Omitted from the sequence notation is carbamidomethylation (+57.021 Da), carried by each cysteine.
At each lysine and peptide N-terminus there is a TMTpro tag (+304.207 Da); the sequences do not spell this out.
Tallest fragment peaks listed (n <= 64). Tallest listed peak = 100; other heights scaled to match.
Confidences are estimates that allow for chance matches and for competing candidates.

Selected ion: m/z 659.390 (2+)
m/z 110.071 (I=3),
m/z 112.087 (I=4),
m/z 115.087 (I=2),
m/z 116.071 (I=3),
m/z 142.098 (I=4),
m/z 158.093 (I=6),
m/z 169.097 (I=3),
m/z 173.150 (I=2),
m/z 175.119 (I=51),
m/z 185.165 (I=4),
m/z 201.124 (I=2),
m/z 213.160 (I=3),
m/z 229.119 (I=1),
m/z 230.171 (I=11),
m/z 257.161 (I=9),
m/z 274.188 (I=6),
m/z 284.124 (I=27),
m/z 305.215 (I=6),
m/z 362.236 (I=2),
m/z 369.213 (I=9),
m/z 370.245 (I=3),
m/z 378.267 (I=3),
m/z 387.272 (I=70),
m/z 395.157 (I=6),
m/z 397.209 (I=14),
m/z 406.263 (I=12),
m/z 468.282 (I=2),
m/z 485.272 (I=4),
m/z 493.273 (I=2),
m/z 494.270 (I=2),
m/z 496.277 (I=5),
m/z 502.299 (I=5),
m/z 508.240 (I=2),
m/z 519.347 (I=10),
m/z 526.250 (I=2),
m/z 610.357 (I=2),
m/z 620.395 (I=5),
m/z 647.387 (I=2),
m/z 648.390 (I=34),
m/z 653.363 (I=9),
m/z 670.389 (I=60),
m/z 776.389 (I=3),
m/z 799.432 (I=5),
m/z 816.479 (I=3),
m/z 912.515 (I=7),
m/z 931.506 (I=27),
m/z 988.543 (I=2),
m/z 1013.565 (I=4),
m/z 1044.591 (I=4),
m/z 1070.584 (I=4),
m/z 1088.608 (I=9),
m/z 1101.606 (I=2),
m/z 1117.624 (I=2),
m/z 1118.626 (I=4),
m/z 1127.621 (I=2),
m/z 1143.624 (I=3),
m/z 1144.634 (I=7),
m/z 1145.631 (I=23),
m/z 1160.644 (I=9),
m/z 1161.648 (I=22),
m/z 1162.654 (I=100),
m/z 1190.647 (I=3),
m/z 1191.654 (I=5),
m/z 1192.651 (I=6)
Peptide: TLEPADIVR (0.99)
Molecular formula: C52[13C]7H101N13[15N]2O18 | Matched intensity: 60% | Backbone bonds with an ion: 7 of 8 | Protein: Titin (TTN, Q8WZ42) | Protein positions: 4763-4771 | Species: Homo sapiens | Measured neutral mass: 1316.765 Da
Marked peaks: [(387.27, "y3"), (670.39, "y6"), (175.12, "y1"), (648.39, "b3"), (284.12, "internal PAD"), (931.51, "b6"), (397.21, "internal PADI"), (406.26, "b1"), (519.35, "b2"), (257.16, "y2-NH3"), (653.36, "y6-NH3"), (912.52, "y8"), (274.19, "y2"), (158.09, "y1-NH3"), (305.22, "tag ion"), (502.30, "y4"), (620.40, "a3"), (799.43, "y7"), (496.28, "internal PADIV"), (1044.59, "b7"), (112.09, "immonium R-NH3"), (485.27, "y4-NH3"), (185.17, "internal IV-CO"), (169.10, "internal PA"), (213.16, "internal IV"), (370.25, "y3-NH3"), (816.48, "b5"), (378.27, "a1"), (201.12, "internal DI-CO"), (229.12, "internal DI")]

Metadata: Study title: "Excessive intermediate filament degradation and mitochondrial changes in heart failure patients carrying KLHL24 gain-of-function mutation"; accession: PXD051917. The sample under study is from Homo sapiens. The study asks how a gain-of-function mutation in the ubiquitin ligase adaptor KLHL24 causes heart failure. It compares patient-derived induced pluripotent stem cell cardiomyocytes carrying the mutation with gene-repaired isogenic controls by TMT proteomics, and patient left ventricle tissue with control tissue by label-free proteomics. The enzyme used for digestion was trypsin. Acquisition details: instrument Orbitrap Exploris 480, fragmentation HCD.